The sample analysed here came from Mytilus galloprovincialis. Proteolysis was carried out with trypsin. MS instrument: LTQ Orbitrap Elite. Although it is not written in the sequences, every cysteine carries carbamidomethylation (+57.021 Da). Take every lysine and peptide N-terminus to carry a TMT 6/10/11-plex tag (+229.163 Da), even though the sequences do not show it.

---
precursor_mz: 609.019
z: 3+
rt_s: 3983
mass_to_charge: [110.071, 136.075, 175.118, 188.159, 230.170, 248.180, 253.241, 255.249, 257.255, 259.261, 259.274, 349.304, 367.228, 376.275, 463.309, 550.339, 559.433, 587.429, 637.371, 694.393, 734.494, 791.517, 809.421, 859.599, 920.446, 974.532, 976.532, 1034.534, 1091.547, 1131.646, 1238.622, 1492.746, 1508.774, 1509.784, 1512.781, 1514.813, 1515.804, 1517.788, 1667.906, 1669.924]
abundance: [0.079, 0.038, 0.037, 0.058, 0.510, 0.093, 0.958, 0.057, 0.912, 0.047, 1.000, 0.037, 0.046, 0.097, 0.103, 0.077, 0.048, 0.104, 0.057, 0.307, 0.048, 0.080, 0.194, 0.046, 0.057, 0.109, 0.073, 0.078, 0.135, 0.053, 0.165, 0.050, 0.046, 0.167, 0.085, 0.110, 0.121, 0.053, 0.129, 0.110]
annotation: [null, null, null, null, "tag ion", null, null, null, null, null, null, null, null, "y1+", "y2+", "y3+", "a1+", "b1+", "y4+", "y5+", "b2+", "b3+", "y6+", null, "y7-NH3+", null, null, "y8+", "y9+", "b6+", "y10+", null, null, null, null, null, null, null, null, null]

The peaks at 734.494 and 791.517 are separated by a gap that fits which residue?
That is a gap of 57.023, so it matches glycine (G) (residue mass 57.021).

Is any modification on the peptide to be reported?
None to report.

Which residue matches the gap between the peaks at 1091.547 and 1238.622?
The step is 147.075; phenylalanine (F) has residue mass 147.068 and matches it.

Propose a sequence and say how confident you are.
KFGPQDGSSSK
Conf.: high, 99%

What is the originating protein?
Uncharacterized protein (MGAL_10B005756, A0A8B6H8R6), residues 364 to 374.

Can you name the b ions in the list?
b1, b2, b3 and b6.